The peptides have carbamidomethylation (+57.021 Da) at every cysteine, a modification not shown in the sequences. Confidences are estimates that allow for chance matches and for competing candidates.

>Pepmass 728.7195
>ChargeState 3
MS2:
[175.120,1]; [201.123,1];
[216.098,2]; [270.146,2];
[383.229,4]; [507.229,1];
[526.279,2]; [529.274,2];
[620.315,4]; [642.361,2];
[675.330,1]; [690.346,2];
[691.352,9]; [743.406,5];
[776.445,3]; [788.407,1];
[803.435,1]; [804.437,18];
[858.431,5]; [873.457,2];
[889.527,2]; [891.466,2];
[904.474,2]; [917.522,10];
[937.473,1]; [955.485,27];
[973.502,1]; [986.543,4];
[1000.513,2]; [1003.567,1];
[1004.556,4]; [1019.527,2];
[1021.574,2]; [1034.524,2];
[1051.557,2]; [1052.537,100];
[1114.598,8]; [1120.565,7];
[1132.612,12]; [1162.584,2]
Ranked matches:
1. GGGPTHLAILSQPPDTIN(-17.03)GSLR: 70%
Observed mass: 2183.137 Da
Fragment matches: y1 = 175.12, y5 = 529.27, y6 = 642.36, y7 = 743.41, y8 = 858.43, y9 = 955.49, y10 = 1052.54, b6 = 507.23, b7 = 620.32, b8 = 691.35, b9 = 804.44, b10 = 917.52, b11 = 1004.56, b12 = 1132.61, y9-H2O = 937.47, y10-H2O = 1034.52, y11-H2O = 1162.58, b11-H2O = 986.54, b12-H2O = 1114.60, a9 = 776.45, a10 = 889.53, LS internal = 201.12, SQ internal = 216.10

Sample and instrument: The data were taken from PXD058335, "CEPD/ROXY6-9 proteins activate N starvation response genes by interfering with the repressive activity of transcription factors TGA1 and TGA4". The sample analysed here came from Arabidopsis thaliana. Roots labeled with 150 µM biotin for 1 h; streptavidin bead enrichment of biotinylated proteins, SDS-PAGE in-gel trypsin digest, C18 StageTip cleanup; nanoLC-MS/MS on Q Exactive HF, DDA top10 HCD. Sample details: strain: Col-0; material: root; treatment: biotin 150 µM, 1 h; extract: streptavidin pull-down of biotinylated proteins. Proteolysis: trypsin. Mass spectrometer used: Q Exactive HF. Note that fragments of known charge are reported as if singly charged.